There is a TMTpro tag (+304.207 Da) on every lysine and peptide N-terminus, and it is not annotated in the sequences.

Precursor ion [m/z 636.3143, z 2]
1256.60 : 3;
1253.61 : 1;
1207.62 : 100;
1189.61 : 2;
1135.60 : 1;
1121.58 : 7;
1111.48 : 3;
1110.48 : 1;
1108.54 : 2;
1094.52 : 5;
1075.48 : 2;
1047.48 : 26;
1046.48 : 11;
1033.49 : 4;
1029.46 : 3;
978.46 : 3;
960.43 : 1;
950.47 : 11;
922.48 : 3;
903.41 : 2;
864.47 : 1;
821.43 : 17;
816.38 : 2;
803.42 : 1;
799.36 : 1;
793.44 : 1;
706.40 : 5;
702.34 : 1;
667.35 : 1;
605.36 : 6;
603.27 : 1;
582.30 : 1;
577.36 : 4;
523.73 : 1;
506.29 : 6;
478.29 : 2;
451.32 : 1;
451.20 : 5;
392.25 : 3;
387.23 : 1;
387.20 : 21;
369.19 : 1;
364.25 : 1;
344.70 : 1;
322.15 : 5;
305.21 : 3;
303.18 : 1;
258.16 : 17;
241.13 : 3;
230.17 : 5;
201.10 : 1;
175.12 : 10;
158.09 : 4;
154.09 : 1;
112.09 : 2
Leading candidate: SNVTDEM(+15.99)R
Estimated confidence: high
Alternatives: none in contention
Chemical formula: C44[13C]7H87N13[15N]2O20S; Calculated monoisotopic mass: 1270.6148 Da; Error: -0.6 ppm; Backbone bonds with an ion: 7 of 7
Peak labels: [(112.09, "immonium R-NH3"), (158.09, "y1-NH3"), (175.12, "y1"), (258.16, "y2-CH4SO"), (305.21, "tag ion"), (322.15, "y2"), (364.25, "a1"), (387.20, "y3-CH4SO"), (392.25, "b1"), (451.20, "y3"), (478.29, "a2"), (506.29, "b2"), (577.36, "a3"), (603.27, "y5-CH4SO"), (605.36, "b3"), (702.34, "y6-CH4SO"), (706.40, "b4"), (793.44, "a5"), (803.42, "b5-H2O"), (816.38, "y7-CH4SO"), (821.43, "b5"), (922.48, "a6"), (950.47, "b6")]

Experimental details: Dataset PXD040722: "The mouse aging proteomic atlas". Material from Mus musculus was analysed. The sample: strain: C57BL/6J; genotype: wild type; mixed in run: ages 6, 15, 24 and 30 months. Enzymatic digestion was performed using trypsin. Run on Orbitrap Fusion Lumos.